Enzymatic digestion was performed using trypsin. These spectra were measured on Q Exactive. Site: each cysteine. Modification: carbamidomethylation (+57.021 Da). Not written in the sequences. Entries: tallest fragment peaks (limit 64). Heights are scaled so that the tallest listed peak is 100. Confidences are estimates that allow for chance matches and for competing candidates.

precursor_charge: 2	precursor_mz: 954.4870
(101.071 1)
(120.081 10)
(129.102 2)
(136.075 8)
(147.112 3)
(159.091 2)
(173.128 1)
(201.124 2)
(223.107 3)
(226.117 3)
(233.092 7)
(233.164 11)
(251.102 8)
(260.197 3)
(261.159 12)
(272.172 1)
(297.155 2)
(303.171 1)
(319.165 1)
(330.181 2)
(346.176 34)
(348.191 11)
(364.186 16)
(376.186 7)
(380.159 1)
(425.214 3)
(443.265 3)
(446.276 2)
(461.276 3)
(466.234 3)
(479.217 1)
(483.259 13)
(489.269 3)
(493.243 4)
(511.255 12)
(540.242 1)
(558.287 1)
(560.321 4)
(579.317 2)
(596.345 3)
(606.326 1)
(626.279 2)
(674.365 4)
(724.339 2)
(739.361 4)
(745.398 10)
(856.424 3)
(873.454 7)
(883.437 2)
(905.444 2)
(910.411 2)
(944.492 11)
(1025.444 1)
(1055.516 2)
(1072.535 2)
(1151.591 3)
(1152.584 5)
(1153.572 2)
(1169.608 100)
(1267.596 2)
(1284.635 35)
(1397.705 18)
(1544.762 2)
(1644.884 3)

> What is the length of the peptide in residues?
Length: 16 residues.

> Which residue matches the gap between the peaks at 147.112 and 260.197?
Taking the difference yields 113.085, in agreement with leucine or isoleucine (L/I), residue mass 113.084.

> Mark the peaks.
y1 +K 147.112
y2 +L 260.197
y3 +W 446.276
y4 +N 560.321
y5 +N 674.365
y6 +A 745.398
y7 +Q 873.454
y8 +A 944.492
y10 +PQ 1169.608
y11 +D 1284.635
y12 +I 1397.705
y13 +F 1544.762
b2 +YS 251.102
b3 +L 364.186
b4 +F 511.255
b6 +ID 739.361
y1-H2O 129.102
y7-NH3 856.424
y9-NH3 1055.516
y10-NH3 1152.584
y11-NH3 1267.596
b2-H2O 233.092
b3-H2O 346.176
b4-H2O 493.243
b5-H2O 606.326
a2 223.107
a4 483.259
SL-CO internal 173.128
SL internal 201.124
PQ internal 226.117
LF-CO internal 233.164
LF internal 261.159
PQA internal 297.155
SLF-H2O internal 330.181
SLF internal 348.191
FID internal 376.186
PQAQ internal 425.214
SLFI internal 461.276
LFID internal 489.269
imm. Q 101.071
imm. F 120.081
imm. Y 136.075
imm. W 159.091

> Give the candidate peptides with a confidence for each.
YSLFIDPQAQANNWLK
Confidence: 0.99

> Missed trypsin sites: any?
None were missed.

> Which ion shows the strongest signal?
At m/z 1169.608 the ion is y10, which denotes the last 10 residues (PQAQANNWLK), charge 1+.

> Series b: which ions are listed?
b2, b3, b4 and b6.